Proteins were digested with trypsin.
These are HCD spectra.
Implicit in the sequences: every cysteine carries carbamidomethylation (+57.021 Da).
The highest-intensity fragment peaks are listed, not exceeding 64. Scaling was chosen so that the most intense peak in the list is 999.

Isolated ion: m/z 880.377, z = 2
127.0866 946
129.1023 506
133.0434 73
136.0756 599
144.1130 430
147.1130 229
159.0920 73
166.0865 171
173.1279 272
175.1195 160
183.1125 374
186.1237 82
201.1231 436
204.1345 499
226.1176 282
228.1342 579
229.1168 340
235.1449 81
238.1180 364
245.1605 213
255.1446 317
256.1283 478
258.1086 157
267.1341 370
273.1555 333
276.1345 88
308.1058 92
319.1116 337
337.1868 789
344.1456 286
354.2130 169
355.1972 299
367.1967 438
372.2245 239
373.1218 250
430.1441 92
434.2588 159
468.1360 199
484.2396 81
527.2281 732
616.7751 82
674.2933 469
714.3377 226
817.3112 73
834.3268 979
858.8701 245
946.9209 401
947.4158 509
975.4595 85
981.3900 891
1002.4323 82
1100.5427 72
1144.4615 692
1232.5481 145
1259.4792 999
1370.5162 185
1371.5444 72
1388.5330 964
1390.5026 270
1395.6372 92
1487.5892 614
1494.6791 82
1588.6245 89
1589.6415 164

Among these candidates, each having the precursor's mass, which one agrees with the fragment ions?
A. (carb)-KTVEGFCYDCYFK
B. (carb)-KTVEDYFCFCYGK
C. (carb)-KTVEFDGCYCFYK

The peptide is (carb)-KTVEDYFCFCYGK (B). Compare the matched b and y ions: 7 for A, 14 for B and 7 for C.

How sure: firm
Assigned peaks:
y1 147.1130
y2 204.1345
y3 367.1967
y4 527.2281
y5 674.2933
y6 834.3268
y7 981.3900
y8 1144.4615
y9 1259.4792
y10 1388.5330
y11 1487.5892
y12 1588.6245
b2 273.1555
b3 372.2245
y1-H2O 129.1023
y2-H2O 186.1237
y6-NH3 817.3112
y10-H2O 1370.5162
b2-H2O 255.1446
b2-NH3 256.1283
b3-H2O 354.2130
b3-NH3 355.1972
b4-NH3 484.2396
a1 144.1130
a2 245.1605
TV-CO internal 173.1279
TV-H2O internal 183.1125
TV internal 201.1231
VE internal 229.1168
FC internal 308.1058
VED internal 344.1456
CFC internal 468.1360
immonium C(cam) 133.0434
immonium Y 136.0756
y12 M+1 1589.6415